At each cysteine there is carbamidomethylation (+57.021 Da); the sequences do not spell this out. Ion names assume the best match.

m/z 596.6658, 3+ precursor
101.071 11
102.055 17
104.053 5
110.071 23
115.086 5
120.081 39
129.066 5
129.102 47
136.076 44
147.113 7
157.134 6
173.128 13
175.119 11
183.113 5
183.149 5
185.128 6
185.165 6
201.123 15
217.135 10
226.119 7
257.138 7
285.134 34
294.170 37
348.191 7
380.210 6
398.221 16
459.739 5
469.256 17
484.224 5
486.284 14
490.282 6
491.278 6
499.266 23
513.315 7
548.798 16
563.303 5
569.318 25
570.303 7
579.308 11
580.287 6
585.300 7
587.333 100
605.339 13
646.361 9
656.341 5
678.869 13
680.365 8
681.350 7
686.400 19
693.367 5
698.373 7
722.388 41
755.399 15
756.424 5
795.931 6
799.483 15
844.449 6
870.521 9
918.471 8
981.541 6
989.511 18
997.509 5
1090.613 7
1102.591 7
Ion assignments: 101.071 -> imm(Q), 104.053 -> imm(M), 129.066 -> internal GA, 136.076 -> imm(Y), 157.134 -> internal AL-CO, 173.128 -> a2, 175.119 -> y1, 183.113 -> b2-H2O, 185.128 -> internal AL, 201.123 -> b2, 294.170 -> y5^2+, 348.191 -> internal YAL, 490.282 -> y4, 570.303 -> y5-NH3, 585.300 -> b7, 587.333 -> y5, 680.365 -> b8-H2O, 681.350 -> b8-NH3, 686.400 -> y6, 698.373 -> b8, 755.399 -> b9, 799.483 -> y7, 870.521 -> y8, 918.471 -> b10, 989.511 -> b11, 1090.613 -> y10, 1102.591 -> b12
Peptide matches:
1. VTGAAGQIGYALVPMIAR: 99%
Chemical formula: C80H134N22O22S
Calculated mass: 1786.9764 Da
Mass error: -0.4 ppm
Explained intensity: 46%
Backbone bonds with an ion: 10 of 17
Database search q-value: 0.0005
Observed mass: 1786.976 Da
Residues whose order the peaks leave open: V1-T2, G3-Q7, M15-A17

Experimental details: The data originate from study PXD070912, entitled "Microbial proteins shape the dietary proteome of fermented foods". Sample conditions: material: tempeh; extract: SDS lysate, S-Trap tryptic peptides. Protein digestion was performed with trypsin. The peptide ions were fragmented by HCD; the mass spectrometer was Orbitrap Exploris 480.